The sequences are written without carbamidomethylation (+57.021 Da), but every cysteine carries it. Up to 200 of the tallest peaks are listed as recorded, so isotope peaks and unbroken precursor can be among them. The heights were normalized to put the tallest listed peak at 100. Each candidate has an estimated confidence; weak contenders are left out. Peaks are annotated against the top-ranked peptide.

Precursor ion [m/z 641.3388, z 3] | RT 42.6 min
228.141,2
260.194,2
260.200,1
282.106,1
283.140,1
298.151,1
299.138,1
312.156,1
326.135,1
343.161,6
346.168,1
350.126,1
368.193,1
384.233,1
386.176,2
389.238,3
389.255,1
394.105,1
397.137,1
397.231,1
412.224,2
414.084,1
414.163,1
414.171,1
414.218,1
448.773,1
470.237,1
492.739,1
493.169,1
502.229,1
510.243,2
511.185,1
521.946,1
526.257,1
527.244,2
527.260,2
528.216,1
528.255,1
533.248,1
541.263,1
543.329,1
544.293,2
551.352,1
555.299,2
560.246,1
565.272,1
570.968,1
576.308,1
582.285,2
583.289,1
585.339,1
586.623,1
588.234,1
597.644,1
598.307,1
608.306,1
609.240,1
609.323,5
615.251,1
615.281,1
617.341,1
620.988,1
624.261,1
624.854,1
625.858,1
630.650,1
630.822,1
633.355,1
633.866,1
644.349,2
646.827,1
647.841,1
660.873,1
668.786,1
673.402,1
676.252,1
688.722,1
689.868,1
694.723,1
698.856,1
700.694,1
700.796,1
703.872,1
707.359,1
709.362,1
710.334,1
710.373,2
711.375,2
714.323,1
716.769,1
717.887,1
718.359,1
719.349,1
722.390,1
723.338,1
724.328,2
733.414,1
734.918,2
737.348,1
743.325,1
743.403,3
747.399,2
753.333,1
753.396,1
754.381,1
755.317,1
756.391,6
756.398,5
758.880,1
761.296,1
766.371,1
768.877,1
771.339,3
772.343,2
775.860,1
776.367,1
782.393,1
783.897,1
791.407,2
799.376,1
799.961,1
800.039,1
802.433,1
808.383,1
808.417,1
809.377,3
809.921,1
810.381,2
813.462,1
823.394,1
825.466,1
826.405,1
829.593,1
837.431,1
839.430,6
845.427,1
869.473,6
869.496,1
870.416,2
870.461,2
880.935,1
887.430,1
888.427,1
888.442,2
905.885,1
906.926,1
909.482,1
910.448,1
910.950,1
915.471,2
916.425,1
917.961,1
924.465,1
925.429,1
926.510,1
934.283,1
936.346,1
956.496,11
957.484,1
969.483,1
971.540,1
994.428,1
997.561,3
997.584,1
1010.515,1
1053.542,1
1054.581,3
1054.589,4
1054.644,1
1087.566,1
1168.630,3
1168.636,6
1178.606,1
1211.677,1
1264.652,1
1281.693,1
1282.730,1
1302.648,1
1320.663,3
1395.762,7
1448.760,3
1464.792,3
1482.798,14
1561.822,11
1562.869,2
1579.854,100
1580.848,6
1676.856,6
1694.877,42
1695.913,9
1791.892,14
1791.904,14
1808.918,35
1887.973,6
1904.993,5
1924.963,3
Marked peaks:
y(2) +IK	260.194
y(3) +E	389.238
y(5) +GY	609.323
y(6) +F	756.391
y(7) +L	869.473
y(8) +K	997.561
y(9) +G	1054.589
y(10) +N	1168.636
y(12) +NL	1395.762
y(13) +S	1482.798
y(14) +P	1579.854
y(15) +D	1694.877
y(16) +N	1808.918
b(3) +IND	343.161
b(5) +PS	527.244
b(7) +NL	754.381
b(9) +NG	925.429
b(10) +K	1053.542
b(10)^2+	527.260
b(16)^2+	888.442
y(10)-17^2+	576.308
y(12)-17^2+	689.868
y(13)-18	1464.792
y(14)-18	1561.822
y(15)-18	1676.856
y(15)-17^2+	839.430
y(16)-17	1791.892
b(3)-17	326.135
b(6)-17	624.261
b(7)-17	737.348
b(14)-17^2+	758.880
b(15)-17^2+	823.394
internal KLF	389.255
internal NDPS	414.163
internal PSNLN	526.257
y(14) iso1	1580.848
Sequence: INDPSNLNGKLFGYEIK, probability 99%
Modified residues: none | Molecular formula: C87H136N22O27 | Precursor error: +0.0 ppm | Explained intensity: 57% | Bond coverage: 14 of 16 | Stretches of unproven order: N6-L7, G13-Y14

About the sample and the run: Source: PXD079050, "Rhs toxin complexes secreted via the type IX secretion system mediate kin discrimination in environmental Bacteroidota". The sample comes from Chryseobacterium nematophagum. Recorded for this sample: material: culture supernatant (secreted proteins); genotype: wild type; time: overnight culture; extract: TCA precipitation. The protease used was trypsin. Spectra were acquired on timsTOF HT.